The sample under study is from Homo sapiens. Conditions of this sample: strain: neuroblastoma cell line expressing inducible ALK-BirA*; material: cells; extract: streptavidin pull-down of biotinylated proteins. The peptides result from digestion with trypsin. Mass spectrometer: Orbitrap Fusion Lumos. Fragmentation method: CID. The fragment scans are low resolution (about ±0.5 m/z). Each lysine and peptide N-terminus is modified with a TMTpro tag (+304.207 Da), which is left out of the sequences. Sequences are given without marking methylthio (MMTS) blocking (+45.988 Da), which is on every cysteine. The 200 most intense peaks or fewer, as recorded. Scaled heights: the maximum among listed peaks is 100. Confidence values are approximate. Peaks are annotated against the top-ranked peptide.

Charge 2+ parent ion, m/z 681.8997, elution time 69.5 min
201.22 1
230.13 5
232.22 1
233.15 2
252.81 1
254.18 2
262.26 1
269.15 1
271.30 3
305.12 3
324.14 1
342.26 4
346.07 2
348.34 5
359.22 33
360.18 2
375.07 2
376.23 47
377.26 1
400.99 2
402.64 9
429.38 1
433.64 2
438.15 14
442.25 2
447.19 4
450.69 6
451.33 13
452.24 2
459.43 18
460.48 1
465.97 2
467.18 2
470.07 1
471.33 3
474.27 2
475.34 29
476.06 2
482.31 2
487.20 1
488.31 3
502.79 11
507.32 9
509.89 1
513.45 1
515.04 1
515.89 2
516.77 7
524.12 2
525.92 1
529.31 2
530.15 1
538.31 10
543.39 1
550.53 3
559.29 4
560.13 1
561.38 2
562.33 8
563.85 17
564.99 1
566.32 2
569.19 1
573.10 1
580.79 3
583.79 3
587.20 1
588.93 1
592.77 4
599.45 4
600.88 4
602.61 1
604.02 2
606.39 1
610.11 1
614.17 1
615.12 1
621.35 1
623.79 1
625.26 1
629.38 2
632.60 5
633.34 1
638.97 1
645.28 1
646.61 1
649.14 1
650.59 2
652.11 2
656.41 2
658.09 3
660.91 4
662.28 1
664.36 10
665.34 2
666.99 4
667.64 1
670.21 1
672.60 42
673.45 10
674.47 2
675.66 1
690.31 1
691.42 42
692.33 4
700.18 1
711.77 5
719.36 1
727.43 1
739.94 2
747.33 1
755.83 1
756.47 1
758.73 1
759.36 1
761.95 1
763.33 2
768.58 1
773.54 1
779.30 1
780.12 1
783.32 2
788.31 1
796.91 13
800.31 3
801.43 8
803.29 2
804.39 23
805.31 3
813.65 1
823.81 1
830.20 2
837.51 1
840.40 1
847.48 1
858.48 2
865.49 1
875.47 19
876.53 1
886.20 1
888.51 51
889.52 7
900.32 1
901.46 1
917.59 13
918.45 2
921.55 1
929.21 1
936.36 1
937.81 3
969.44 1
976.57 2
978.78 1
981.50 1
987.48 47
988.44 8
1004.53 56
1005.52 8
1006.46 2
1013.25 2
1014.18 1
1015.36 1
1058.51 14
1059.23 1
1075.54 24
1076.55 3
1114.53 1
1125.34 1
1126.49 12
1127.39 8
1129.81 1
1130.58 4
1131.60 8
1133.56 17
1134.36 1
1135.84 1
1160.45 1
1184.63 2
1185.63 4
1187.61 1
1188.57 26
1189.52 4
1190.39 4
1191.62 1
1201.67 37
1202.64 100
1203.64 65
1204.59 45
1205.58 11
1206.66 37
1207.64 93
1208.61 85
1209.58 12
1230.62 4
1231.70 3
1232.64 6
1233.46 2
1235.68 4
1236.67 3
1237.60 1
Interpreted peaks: 359.22 is y(3); 488.31 is y(4); 559.29 is y(5); 801.43 is y(7); 888.51 is y(8); 987.48 is y(9); 376.23 is b(1); 475.34 is b(2); 562.33 is b(3); 691.42 is b(4); 804.39 is b(5); 875.47 is b(6); 1004.53 is b(7); 1075.54 is b(8); 1188.57 is b(9); 342.26 is y(3)-NH3; 471.33 is y(4)-NH3; 976.57 is a(7); 360.18 is y(3) iso1; 377.26 is b(1) iso1; 560.13 is y(5) iso1; 692.33 is b(4) iso1; 805.31 is b(5) iso1; 876.53 is b(6) iso1; 889.52 is y(8) iso1; 988.44 is y(9) iso1; 1005.52 is b(7) iso1; 1076.55 is b(8) iso1; 1189.52 is b(9) iso1
Peptide call: AVSELAEALR, probability 99%
Modifications: only the fixed ones; Chemical formula: C53[13C]7H104N14[15N]2O19; Calculated mass: 1361.7839 Da; Cleavages seen: 9 of 9; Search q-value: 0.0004; Observed mass: 1361.785 Da; Order not fixed by the main ion series: none